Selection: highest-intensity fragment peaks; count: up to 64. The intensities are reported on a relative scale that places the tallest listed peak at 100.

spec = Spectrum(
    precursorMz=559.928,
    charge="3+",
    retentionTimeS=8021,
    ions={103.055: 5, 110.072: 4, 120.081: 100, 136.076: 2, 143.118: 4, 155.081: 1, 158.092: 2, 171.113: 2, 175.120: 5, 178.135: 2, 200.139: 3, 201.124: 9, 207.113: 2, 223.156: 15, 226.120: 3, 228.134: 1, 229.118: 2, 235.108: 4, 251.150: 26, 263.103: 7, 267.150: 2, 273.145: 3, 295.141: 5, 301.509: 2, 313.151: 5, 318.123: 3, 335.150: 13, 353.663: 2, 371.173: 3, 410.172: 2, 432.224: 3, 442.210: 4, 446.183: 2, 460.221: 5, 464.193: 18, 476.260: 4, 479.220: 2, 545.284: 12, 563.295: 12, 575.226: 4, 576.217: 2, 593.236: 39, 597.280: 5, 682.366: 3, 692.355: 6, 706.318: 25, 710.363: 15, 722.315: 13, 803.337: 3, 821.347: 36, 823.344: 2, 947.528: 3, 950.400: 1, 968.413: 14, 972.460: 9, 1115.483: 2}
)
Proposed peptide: HIPGASFFDIEEC[Carbamidomethyl]R [99%]
Theoretical neutral mass: 1676.7617 Da
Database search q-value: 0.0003
Protein: Thiosulfate sulfurtransferase (TST, F1NDP5)
Residues: 52-65
Observed mass: 1676.762 Da
Ions assigned: 110.072: Imm-H, 120.081: Imm-F, 155.081: internal PG, 158.092: y1-17, 175.120: y1, 201.124: internal DI-28, 207.113: internal SF-28, 223.156: a2, 226.120: internal PGA, 229.118: internal DI, 235.108: internal SF, 251.150: b2, 263.103: internal FD, 273.145: b6-18^2+, 313.151: internal PGAS, 318.123: y2-17, 335.150: y2, 353.663: y5^2+, 410.172: internal FFD, 446.183: y3-18, 460.221: internal PGASF, 464.193: y3, 476.260: b5, 545.284: b6-18, 563.295: b6, 575.226: y4-18, 593.236: y4, 682.366: a7, 692.355: b7-18, 706.318: y5, 710.363: b7, 803.337: y6-18, 821.347: y6, 950.400: y7-18, 968.413: y7, 972.460: b9, 1115.483: y8

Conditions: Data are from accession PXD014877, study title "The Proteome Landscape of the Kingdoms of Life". Recorded for this sample: organism: Gallus gallus; fraction: high-pH fraction 7. Enzyme used for proteolysis: trypsin. Fragmentation was carried out by HCD, with Q Exactive as the instrument.